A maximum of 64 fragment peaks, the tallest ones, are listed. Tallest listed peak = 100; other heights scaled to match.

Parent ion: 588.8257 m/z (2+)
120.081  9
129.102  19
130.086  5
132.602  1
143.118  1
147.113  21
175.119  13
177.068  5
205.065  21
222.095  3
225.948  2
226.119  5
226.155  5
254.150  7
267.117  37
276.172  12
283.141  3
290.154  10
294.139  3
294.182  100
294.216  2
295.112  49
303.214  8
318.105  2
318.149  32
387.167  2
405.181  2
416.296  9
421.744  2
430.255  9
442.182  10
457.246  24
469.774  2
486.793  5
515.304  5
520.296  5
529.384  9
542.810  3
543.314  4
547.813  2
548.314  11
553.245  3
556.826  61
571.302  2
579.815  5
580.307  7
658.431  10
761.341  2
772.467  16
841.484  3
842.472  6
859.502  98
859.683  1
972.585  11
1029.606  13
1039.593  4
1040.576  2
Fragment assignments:
y1: 175.12
a2: 177.07
b2: 205.07
b3-CH4SO: 254.15
a3: 290.15
y2: 303.21
b3: 318.15
b4-H2O: 387.17
b4: 405.18
y3: 416.30
y7-NH3 2+: 421.74
y7 2+: 430.26
y8 2+: 486.79
y9 2+: 515.30
y4: 529.38
p-CH4SO 2+: 556.83
p-H2O 2+: 579.82
p-NH3 2+: 580.31
y5: 658.43
b7: 761.34
y6: 772.47
y7-H2O: 841.48
y7-NH3: 842.47
y7: 859.50
y8: 972.59
y9: 1029.61
Best candidate: M[Oxidation]GISNELIKR
Reliability: almost certain
Chemical formula: C49H89N15O16S
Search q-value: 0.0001
Species: Methanococcus maripaludis

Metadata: Organisms in this study: Nitratidesulfovibrio vulgaris str. Hildenborough and Methanococcus maripaludis S2. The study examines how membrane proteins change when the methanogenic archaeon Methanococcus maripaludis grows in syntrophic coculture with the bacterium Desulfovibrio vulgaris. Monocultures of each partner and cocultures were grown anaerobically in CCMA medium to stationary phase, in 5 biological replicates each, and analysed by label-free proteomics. Sample conditions: treatment: monoculture; material: whole cells; medium: CCMA medium, anaerobic, 37 °C; time: stationary phase. Peptides were produced with trypsin as the protease. MS instrument: Orbitrap Exploris 480 | fragmentation: HCD.